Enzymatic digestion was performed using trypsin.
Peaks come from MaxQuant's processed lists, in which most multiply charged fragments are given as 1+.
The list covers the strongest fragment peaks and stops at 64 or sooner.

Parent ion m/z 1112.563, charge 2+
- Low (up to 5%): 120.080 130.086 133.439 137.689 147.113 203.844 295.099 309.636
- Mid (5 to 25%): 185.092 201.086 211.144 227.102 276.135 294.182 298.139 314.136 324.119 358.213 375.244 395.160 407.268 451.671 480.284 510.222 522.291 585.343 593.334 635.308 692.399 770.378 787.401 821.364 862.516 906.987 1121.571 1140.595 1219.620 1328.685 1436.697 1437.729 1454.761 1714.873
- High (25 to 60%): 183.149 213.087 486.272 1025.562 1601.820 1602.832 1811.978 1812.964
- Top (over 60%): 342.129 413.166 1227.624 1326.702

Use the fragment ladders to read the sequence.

Neutral mass 2223.111 Da (precursor m/z 1112.563, 2+).

y series (read from the C-terminus; start 19.018, water plus a proton):
y1 147.113: +128.095 = K
y2 294.182: +147.069 = F
y3 407.268: +113.086 = L/I
y4 522.291: +115.023 = D
y5 593.334: +71.043 = A
y6 692.399: +99.065 = V
y8 862.516: +170.117 = a gap that may be A + V, or G + L/I (this step gives no order)
y9 1025.562: +163.046 = Y
y10 1140.595: +115.033 = D
y11 1227.624: +87.029 = S
y12 1326.702: +99.078 = V
y13 1454.761: +128.059 = Q
y14 1601.820: +147.059 = F
Step from the final y ion to the whole peptide (MH+): 622.30 = residues not identified by this step

b series | from N-terminus | start H+ (1.007):
b2 213.087: +212.080 = a gap that may be D + P (this step gives no order)
b3 342.129: +129.042 = E
b4 413.166: +71.037 = A
b5 510.222: +97.056 = P
b7 770.378: +260.156 = a gap that may be F + L/I (this step gives no order)

Joining the ladders at b 510.222 and y 1601.820: 113.08 = L/I

That gives <gap 212.080>EAPLFQVSDY<gap 170.117>VADLFK; these steps do not settle the rest. I and L are not distinguished.

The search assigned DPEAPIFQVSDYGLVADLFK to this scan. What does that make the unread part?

- DP: calculated 212.080, observed 212.080
- GL: calculated 170.106, observed 170.117
The peptide's calculated mass is 2223.110 Da.

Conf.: confident, 99%
Assigned peaks: 120.080 [imm F], 130.086 [y1-NH3], 147.113 [y1], 183.149 [internal PI-CO], 185.092 [a2], 201.086 [internal EA], 211.144 [internal PI], 213.087 [b2], 227.102 [internal PE], 276.135 [internal FQ], 294.182 [y2], 298.139 [internal PEA], 314.136 [a3], 324.119 [b3-H2O], 342.129 [b3], 358.213 [internal PIF], 395.160 [b4-H2O], 407.268 [y3], 413.166 [b4], 486.272 [internal PIFQ], 510.222 [b5], 522.291 [y4], 585.343 [internal PIFQV], 593.334 [y5], 692.399 [y6], 770.378 [b7], 862.516 [y8], 1025.562 [y9], 1140.595 [y10], 1227.624 [y11], 1326.702 [y12], 1437.729 [y13-NH3], 1454.761 [y13], 1601.820 [y14], 1602.832 [y14 13C], 1714.873 [y15], 1811.978 [y16]